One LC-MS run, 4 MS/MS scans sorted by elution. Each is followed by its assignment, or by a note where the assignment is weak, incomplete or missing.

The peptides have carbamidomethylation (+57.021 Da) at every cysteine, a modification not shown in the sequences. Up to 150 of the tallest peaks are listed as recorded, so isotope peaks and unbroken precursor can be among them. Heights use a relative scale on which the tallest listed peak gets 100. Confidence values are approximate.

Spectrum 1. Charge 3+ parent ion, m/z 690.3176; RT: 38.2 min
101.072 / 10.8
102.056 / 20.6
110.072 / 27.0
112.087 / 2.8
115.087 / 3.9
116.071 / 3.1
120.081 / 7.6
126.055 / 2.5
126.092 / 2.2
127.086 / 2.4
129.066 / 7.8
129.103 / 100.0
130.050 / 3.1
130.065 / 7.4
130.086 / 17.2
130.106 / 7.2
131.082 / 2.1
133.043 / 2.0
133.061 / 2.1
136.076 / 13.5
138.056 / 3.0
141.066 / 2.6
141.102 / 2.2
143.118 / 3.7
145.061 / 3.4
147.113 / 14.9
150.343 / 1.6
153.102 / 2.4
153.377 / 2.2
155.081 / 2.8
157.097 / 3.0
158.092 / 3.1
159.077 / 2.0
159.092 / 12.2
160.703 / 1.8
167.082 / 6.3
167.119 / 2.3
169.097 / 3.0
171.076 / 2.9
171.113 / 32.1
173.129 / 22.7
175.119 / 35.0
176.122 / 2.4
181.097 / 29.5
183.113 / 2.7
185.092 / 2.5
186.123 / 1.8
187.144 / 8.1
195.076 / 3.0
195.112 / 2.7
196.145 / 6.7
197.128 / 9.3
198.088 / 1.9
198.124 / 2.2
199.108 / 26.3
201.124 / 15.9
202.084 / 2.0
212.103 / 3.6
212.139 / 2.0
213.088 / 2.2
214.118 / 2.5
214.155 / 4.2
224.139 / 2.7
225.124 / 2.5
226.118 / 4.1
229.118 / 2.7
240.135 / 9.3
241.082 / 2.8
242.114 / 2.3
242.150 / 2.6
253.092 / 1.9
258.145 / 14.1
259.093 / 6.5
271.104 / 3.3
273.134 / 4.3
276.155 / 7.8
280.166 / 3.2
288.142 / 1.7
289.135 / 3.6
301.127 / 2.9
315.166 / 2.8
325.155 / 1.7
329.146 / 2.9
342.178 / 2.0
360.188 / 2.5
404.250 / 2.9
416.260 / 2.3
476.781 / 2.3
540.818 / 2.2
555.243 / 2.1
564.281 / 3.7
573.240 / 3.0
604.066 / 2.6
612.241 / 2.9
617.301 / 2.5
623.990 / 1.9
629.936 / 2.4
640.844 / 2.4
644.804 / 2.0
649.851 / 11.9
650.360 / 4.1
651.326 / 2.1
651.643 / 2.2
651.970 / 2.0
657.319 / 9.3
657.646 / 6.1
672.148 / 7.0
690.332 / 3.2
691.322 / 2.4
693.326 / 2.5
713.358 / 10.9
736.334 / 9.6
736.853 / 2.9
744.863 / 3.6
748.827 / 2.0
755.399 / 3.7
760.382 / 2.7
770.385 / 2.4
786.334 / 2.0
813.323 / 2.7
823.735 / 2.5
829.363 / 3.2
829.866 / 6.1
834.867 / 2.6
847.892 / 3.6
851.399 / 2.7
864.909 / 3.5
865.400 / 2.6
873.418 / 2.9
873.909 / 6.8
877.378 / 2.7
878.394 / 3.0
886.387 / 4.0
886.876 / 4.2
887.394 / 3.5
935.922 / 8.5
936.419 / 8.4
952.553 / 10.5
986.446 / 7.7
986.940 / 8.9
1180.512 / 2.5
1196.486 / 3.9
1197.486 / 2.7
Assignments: 147.113 is y(1) | 276.155 is y(2) | 404.250 is y(3) | 564.281 is y(4) | 693.326 is y(5) | 736.334 is y(11)++ | 829.363 is y(12)++ | 886.387 is y(13)++ | 935.922 is y(14)++ | 986.446 is y(15)++ | 199.108 is b(2) | 129.103 is y(1)-H2O | 130.086 is y(1)-NH3 | 258.145 is y(2)-H2O | 877.378 is y(13)-H2O++ | 181.097 is b(2)-H2O | 280.166 is b(3)-H2O | 171.113 is a(2) | 315.166 is int(TVN) | 102.056 is Imm-E | 112.087 is Imm-R-NH3 | 133.043 is Imm-C(cam) | 136.076 is Imm-Y | 159.092 is Imm-W | 829.866 is y(12)++ isotope | 936.419 is y(14)++ isotope | 986.940 is y(15)++ isotope
Candidate: PTVNWSNERYEECKEK [99%]
Modifications: only the fixed ones; Elemental formula: C88H133N25O31S; Protein's organism: Homo sapiens

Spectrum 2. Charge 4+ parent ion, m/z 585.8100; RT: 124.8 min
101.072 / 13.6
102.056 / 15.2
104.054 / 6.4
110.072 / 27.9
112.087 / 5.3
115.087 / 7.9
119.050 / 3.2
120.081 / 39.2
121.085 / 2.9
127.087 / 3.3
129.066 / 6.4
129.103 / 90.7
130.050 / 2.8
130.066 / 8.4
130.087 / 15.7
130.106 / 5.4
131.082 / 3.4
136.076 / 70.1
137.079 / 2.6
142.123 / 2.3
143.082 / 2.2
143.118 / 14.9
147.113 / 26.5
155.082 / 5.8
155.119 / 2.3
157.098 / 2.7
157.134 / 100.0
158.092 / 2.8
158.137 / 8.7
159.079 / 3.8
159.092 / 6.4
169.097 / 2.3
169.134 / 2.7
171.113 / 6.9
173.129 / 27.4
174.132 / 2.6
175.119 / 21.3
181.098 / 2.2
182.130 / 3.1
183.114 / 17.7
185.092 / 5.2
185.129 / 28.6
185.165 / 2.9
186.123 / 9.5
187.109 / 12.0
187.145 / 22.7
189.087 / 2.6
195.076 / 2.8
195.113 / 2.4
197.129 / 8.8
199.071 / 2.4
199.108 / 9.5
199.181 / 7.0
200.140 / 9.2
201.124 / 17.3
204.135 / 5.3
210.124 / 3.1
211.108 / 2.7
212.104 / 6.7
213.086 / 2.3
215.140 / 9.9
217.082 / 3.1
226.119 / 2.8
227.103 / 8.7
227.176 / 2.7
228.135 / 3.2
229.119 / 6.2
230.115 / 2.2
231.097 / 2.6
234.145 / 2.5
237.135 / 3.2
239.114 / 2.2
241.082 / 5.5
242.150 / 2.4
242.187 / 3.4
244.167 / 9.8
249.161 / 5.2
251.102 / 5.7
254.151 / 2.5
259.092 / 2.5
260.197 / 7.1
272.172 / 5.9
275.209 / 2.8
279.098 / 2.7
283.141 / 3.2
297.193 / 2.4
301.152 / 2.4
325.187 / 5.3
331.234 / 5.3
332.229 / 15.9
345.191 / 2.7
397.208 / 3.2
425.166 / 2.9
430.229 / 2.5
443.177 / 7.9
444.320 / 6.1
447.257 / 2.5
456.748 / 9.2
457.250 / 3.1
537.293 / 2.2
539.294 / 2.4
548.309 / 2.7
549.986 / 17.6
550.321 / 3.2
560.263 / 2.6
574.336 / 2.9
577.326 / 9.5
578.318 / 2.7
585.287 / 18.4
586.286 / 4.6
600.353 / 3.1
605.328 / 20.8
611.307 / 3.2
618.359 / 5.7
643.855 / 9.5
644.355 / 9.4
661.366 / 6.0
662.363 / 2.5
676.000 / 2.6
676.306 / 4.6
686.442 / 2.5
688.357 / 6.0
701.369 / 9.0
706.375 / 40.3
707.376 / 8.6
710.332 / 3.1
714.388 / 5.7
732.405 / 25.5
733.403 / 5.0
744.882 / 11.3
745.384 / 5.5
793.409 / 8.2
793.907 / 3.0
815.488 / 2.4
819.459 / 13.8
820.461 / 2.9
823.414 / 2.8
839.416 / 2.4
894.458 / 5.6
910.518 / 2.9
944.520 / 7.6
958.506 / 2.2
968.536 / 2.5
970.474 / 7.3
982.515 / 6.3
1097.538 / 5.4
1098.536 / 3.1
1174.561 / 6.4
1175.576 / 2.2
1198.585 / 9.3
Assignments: 147.113 is y(1) | 275.209 is y(2) | 332.229 is y(3) | 447.257 is y(4) | 548.309 is y(5) | 605.328 is y(6) | 706.375 is y(7) | 819.459 is y(8) | 982.515 is y(9) | 1097.538 is y(10) | 1198.585 is y(11) | 185.129 is b(2) | 129.103 is y(1)-H2O | 130.087 is y(1)-NH3 | 430.229 is y(4)-NH3 | 688.357 is y(7)-H2O | 157.134 is a(2) | 212.104 is int(AGT-H2O) | 230.115 is int(AGT) | 242.150 is int(IAG) | 301.152 is int(DGK) | 443.177 is int(PETD) | 102.056 is Imm-E | 120.081 is Imm-F | 136.076 is Imm-Y | 121.085 is Imm-F isotope | 137.079 is Imm-Y isotope | 158.137 is a(2) isotope | 707.376 is y(7) isotope | 820.461 is y(8) isotope | 1098.536 is y(10) isotope
Candidate: AIAGTLKFNPETDYLTGTDGKK [99%]
Modifications: none; Elemental formula: C104H166N26O35; Protein's organism: Homo sapiens

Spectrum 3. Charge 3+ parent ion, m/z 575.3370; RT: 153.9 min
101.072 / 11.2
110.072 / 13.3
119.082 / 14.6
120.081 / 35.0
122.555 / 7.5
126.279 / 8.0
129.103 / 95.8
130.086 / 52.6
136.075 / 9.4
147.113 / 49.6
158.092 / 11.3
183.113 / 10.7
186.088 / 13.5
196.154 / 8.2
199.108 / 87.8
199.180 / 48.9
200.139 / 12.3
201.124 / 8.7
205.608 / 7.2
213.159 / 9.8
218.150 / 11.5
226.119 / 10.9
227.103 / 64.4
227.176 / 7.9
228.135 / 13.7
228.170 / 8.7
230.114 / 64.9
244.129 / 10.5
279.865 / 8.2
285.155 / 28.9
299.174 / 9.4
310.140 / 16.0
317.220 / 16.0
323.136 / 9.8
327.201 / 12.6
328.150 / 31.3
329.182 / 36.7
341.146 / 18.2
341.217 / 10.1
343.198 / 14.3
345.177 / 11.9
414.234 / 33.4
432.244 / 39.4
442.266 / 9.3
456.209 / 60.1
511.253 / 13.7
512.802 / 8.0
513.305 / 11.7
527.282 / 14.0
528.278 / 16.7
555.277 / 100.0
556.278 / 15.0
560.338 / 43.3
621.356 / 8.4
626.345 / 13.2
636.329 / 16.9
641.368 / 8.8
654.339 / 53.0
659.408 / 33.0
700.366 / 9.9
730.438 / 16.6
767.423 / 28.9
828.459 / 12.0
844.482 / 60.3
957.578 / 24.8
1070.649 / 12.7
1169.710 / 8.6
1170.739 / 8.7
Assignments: 147.113 is y(1) | 218.150 is y(2) | 317.220 is y(3) | 432.244 is y(4) | 560.338 is y(5) | 659.408 is y(6) | 730.438 is y(7) | 844.482 is y(8) | 957.578 is y(9) | 1070.649 is y(10) | 1169.710 is y(11) | 227.103 is b(2) | 328.150 is b(3) | 456.209 is b(4) | 555.277 is b(5) | 654.339 is b(6) | 767.423 is b(7) | 129.103 is y(1)-H2O | 130.086 is y(1)-NH3 | 200.139 is y(2)-H2O | 201.124 is y(2)-NH3 | 414.234 is y(4)-H2O | 310.140 is b(3)-H2O | 636.329 is b(6)-H2O | 199.108 is a(2) | 527.282 is a(5) | 158.092 is int(NA-CO) | 186.088 is int(NA) | 199.180 is int(LI-CO) | 213.159 is int(VL) | 227.176 is int(LI) | 228.135 is int(QV) | 228.170 is int(VK) | 230.114 is int(TQ) | 244.129 is int(KD) | 285.155 is int(NAV) | 299.174 is int(INA) | 327.201 is int(QVV) | 329.182 is int(TQV) | 341.217 is int(LIN) | 343.198 is int(VKD) | 442.266 is int(VKDV) | 101.072 is Imm-Q | 556.278 is b(5) isotope
Candidate: PETQVVLINAVKDVAK [99%]
Modifications: none; Elemental formula: C77H134N20O24; Protein's organism: Homo sapiens

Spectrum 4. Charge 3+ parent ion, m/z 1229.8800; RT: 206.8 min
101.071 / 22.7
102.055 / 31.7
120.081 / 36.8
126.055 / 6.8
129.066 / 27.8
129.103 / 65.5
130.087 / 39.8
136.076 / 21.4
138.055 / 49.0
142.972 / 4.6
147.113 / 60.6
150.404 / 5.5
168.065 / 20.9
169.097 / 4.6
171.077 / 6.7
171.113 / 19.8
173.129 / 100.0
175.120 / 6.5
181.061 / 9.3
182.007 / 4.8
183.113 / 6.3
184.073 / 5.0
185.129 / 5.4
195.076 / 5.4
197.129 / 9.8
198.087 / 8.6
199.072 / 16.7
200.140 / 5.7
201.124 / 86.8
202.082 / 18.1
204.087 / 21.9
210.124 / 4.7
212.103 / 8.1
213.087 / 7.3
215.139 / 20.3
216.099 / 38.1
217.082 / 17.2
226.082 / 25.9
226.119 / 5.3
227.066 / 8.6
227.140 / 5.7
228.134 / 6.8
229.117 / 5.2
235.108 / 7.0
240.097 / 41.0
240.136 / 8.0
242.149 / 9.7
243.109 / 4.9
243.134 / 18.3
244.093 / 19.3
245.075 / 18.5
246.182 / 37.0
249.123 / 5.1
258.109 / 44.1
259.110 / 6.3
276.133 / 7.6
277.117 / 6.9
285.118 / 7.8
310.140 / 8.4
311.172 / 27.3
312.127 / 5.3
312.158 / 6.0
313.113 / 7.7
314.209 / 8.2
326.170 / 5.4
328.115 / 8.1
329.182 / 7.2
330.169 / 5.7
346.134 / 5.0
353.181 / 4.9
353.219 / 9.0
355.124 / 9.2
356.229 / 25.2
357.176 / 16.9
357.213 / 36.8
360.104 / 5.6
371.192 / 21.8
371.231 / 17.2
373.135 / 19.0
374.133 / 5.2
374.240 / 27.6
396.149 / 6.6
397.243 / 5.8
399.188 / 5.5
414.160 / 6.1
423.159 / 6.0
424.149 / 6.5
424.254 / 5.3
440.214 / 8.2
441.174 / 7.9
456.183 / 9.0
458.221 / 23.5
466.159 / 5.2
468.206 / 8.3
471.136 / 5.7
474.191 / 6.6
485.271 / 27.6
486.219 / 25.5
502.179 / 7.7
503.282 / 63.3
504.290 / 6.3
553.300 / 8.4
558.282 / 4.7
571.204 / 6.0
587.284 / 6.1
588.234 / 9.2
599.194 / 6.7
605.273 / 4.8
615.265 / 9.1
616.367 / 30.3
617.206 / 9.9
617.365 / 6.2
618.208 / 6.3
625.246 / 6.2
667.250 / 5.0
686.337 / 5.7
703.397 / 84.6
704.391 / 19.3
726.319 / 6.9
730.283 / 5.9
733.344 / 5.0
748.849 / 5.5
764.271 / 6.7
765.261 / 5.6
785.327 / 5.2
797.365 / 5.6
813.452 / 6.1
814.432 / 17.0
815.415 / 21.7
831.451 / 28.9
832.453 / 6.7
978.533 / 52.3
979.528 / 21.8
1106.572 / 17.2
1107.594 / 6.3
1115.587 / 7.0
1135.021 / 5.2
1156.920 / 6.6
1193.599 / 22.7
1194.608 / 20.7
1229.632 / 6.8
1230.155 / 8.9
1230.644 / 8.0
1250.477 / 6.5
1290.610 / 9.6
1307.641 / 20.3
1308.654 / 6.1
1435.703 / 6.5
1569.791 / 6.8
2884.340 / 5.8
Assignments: 147.113 is y(1) | 246.182 is y(2) | 374.240 is y(3) | 503.282 is y(4) | 616.367 is y(5) | 703.397 is y(6) | 831.451 is y(7) | 978.533 is y(8) | 1106.572 is y(9) | 1193.599 is y(10) | 1307.641 is y(11) | 1435.703 is y(12) | 201.124 is b(2) | 314.209 is b(3) | 371.231 is b(4) | 686.337 is b(7) | 129.103 is y(1)-H2O | 130.087 is y(1)-NH3 | 356.229 is y(3)-H2O | 357.213 is y(3)-NH3 | 485.271 is y(4)-H2O | 813.452 is y(7)-H2O | 814.432 is y(7)-NH3 | 1290.610 is y(11)-NH3 | 183.113 is b(2)-H2O | 353.219 is b(4)-H2O | 424.254 is b(5)-H2O | 553.300 is b(6)-H2O | 797.365 is b(8)-H2O | 173.129 is a(2) | 129.066 is int(GA) | 171.113 is int(IG) | 184.073 is int(NS-H2O) | 198.087 is int(TN-H2O) | 199.072 is int(SE-H2O) | 200.140 is int(QV-CO) | 202.082 is int(NS) | 215.139 is int(EL-CO) | 216.099 is int(TN) | 217.082 is int(SE) | 227.066 is int(ED-H2O) | 228.134 is int(QV) | 240.097 is int(EQ-H2O) | 242.149 is int(IGA) | 243.109 is int(QN) | 243.134 is int(EL) | 245.075 is int(ED) | 249.123 is int(FE-CO) | 258.109 is int(EQ) | 276.133 is int(QF) | 277.117 is int(FE) | 311.172 is int(QSL-H2O) | 329.182 is int(QSL) | 353.181 is int(LEQ-H2O) | 357.176 is int(EQV) | 360.104 is int(DED) | 371.192 is int(LEQ) | 373.135 is int(GAED) | 458.221 is int(LETN) | 101.071 is Imm-Q | 102.055 is Imm-E | 120.081 is Imm-F | 259.110 is int(EQ) isotope | 504.290 is y(4) isotope | 617.365 is y(5) isotope | 832.453 is y(7) isotope | 979.528 is y(8) isotope | 1194.608 is y(10) isotope | 1308.654 is y(11) isotope
Candidate: SIIGAEDEDFEN[Deamidated]ELETNSEEQNSQFQSLEQVK [40%]; SIIGAEDEDFENELETN[Deamidated]SEEQNSQFQSLEQVK [35%]; SIIGAEDEDFENELETNSEEQ[Deamidated]NSQFQSLEQVK [10%]; none of these [15%]
Protein's organism: Homo sapiens

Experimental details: The biological material was derived from Homo sapiens. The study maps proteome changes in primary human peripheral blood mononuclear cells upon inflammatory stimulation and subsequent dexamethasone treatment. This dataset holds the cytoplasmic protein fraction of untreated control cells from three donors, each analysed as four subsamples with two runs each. Sample conditions: material: peripheral blood mononuclear cells; treatment: untreated control; extract: cytoplasmic proteins; method: LC-MS/MS, Q Exactive. Spectra were acquired by HCD fragmentation.